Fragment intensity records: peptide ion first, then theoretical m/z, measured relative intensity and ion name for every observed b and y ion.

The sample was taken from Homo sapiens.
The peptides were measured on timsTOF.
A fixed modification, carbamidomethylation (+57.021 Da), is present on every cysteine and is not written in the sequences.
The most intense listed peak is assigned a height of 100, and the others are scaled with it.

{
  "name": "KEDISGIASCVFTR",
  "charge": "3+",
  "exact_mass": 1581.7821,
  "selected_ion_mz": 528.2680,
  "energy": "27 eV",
  "ions": [[420.705, 100, "y7^2"], [522.303, 52, "y4"], [630.309, 53, "b6"], [682.334, 45, "y5"], [743.393, 62, "b7"], [769.366, 48, "y6"], [814.430, 38, "b8"], [901.463, 38, "b9"]]
}

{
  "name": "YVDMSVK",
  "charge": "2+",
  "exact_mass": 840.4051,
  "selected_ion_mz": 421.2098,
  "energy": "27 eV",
  "ions": [[246.181, 23, "y2"], [333.213, 16, "y3"], [378.166, 17, "b3"], [464.254, 27, "y4"], [579.281, 100, "y5"], [678.349, 90, "y6"], [695.307, 16, "b6"]]
}

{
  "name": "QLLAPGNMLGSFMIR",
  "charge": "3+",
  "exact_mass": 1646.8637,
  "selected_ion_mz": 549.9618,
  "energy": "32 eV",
  "ions": [[242.150, 21, "b2"], [288.203, 34, "y2"], [355.234, 21, "b3"], [419.243, 35, "y3"], [426.271, 20, "b4"], [566.312, 14, "y4"], [580.345, 72, "b6"], [611.807, 39, "y11^2"], [647.326, 67, "y12^2"], [653.344, 42, "y5"], [694.388, 25, "b7"], [710.365, 100, "y6"], [823.449, 26, "y7"], [825.429, 17, "b8"], [954.490, 34, "y8"], [1068.533, 13, "y9"], [1125.554, 15, "y10"]]
}

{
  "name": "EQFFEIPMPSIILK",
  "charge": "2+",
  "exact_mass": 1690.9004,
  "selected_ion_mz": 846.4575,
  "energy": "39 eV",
  "ions": [[258.108, 46, "b2"], [373.281, 50, "y3"], [405.177, 22, "b3"], [486.365, 38, "y4"], [552.245, 69, "b4"], [573.397, 23, "y5"], [670.450, 28, "y6"], [681.288, 26, "b5"], [794.372, 27, "b6"], [801.490, 29, "y7"], [898.543, 100, "y8"], [1011.627, 17, "y9"], [1140.670, 28, "y10"], [1287.738, 16, "y11"], [1432.718, 14, "b12"], [1434.807, 28, "y12"]]
}

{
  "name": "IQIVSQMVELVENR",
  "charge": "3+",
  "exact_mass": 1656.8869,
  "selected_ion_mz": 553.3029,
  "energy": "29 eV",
  "ions": [[242.150, 87, "b2"], [355.234, 53, "b3"], [418.204, 61, "y3"], [454.302, 38, "b4"], [495.258, 40, "y8^2"], [517.273, 17, "y4"], [541.334, 29, "b5"], [559.287, 72, "y9^2"], [630.357, 43, "y5"], [669.393, 70, "b6"], [759.400, 100, "y6"], [800.433, 61, "b7"], [858.468, 15, "y7"], [899.502, 48, "b8"], [989.508, 32, "y8"]]
}